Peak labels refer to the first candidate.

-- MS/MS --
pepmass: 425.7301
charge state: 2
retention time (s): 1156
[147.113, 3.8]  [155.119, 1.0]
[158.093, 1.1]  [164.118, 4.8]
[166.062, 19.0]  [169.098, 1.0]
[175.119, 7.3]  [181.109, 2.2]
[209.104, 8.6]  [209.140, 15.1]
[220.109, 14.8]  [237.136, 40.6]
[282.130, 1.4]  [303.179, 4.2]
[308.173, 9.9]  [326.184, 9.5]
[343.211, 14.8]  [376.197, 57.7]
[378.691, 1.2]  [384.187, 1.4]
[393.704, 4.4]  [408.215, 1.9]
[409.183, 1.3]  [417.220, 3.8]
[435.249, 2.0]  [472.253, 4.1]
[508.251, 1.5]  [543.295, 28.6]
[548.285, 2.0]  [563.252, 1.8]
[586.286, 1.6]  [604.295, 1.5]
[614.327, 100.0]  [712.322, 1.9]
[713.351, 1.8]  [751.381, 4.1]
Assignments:
175.12,y1 +R
343.21,y3 +PA
472.25,y4 +E
543.30,y5 +A
614.33,y6 +A
751.38,y7 +H
376.20,y7++
237.14,b2 +VH
308.17,b3 +A
508.25,b5 +AE
158.09,y1-NH3
326.18,y3-NH3
209.14,a2
417.22,p-NH3++
169.10,internal PA
181.11,internal HA-CO
209.10,internal HA
409.18,internal HAAE
Sequence: VHAAEPAR
Assignment confidence: 0.99
Other possibilities: nothing close
Modified residues: none
Chemical formula: C36H59N13O11
Theoretical neutral mass: 849.4457 Da
Error: -0.1 ppm
Matched intensity: 82%
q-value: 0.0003
Measured neutral mass: 849.446 Da

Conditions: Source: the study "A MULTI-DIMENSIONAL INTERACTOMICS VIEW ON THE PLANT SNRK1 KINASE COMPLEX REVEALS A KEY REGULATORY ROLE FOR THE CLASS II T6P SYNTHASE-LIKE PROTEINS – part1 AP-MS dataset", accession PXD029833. The sample under study is from Arabidopsis thaliana. Protease used: trypsin.